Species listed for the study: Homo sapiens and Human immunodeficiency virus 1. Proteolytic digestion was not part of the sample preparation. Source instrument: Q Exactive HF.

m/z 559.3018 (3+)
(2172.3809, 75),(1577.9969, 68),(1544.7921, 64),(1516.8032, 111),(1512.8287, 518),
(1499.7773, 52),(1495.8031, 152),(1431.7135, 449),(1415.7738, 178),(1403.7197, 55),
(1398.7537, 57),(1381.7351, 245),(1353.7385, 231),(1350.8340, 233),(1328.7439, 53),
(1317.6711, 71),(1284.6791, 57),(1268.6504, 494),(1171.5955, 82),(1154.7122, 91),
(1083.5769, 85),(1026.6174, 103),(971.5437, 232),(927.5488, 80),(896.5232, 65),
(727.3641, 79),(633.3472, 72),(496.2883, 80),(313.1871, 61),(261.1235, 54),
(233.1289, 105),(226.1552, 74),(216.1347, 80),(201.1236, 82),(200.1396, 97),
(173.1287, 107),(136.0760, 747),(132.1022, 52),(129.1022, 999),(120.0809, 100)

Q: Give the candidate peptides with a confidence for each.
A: YPSKTQPLQHHNLL (99%)

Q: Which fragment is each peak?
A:
132.10,y1
136.08,immonium Y
216.13,int(SK)
233.13,a2
261.12,b2
313.19,int(PSK)
496.29,y4
633.35,y5
727.36,int(PLQHHN)
971.54,y8
1317.67,b11
1328.74,y11
1398.75,y12-NH3
1403.72,a12
1415.77,y12
1431.71,b12
1495.80,y13-NH3
1512.83,y13
1516.80,a13
1544.79,b13